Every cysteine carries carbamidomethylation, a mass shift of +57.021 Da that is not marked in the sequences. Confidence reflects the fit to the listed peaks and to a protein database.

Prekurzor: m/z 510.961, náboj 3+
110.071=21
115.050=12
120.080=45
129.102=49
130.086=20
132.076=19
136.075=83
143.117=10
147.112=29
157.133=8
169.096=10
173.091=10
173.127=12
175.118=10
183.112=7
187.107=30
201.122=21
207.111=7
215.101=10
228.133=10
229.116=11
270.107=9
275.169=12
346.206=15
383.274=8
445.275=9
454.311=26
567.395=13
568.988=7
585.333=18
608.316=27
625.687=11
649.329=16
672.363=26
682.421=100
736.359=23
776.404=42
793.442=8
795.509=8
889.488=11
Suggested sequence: RLIALDLSGM[Oxidation]VAGAK (99%)
Chemical formula: C66H119N19O20S; Bond coverage: 10 of 14
Annotated peaks: y1-H2O (129.102), y1-NH3 (130.086), y1 (147.112), y2-NH3 (201.122), internal VAG (228.133), y3 (275.169), y4 (346.206), b3 (383.274), y5 (445.275), b4 (454.311), b5 (567.395), y7-CH4SO (585.333), y7 (649.329), y8-CH4SO (672.363), b6 (682.421), y8 (736.359), b7 (795.509)

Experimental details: Recorded for this sample: organism: Homo sapiens; material: dental calculus (archaeological). The digest was prepared with trypsin. Instrument = Q Exactive Plus; fragmentation = HCD.